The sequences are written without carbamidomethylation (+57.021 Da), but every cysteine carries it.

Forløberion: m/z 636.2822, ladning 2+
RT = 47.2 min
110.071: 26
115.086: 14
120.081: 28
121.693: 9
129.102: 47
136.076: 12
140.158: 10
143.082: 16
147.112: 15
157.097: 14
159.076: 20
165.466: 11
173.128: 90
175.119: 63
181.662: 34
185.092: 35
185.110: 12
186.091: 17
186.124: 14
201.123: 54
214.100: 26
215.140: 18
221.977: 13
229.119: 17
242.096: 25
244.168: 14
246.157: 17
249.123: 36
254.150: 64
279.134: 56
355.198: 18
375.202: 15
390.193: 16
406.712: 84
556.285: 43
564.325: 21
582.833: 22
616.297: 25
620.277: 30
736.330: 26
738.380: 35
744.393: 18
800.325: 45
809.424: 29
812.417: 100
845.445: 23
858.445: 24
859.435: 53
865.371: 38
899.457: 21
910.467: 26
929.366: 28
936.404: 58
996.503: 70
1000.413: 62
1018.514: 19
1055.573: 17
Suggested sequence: ASLAEYM(ox)DAER [almost certain, 99%]
Modified residues: oxidation on M7; Molecular formula: C52H82N14O21S; Theoretical neutral mass: 1270.5500 Da; Intensity explained: 25%; Protein: Aminopeptidase N (pepN, L7N655); Species: Mycobacterium tuberculosis; Neutral mass: 1270.550 Da; Residues whose order the peaks leave open: A1-S2, Y6-D8, A9-E10
Interpreted peaks: imm(Y) = 136.076; b2 = 159.076; y1 = 175.119; a3 = 244.168; b3-H2O = 254.150; y3 = 375.202; y6-CH4SO = 736.330; y6 = 800.325; y7-CH4SO = 865.371; y7 = 929.366; y8-CH4SO = 936.404; y8 = 1000.413

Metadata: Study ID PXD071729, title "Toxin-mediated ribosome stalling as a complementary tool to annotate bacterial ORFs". The sample analysed here came from Mycobacterium tuberculosis H37Rv. For digestion, trypsin was used. Data were collected on Orbitrap Eclipse.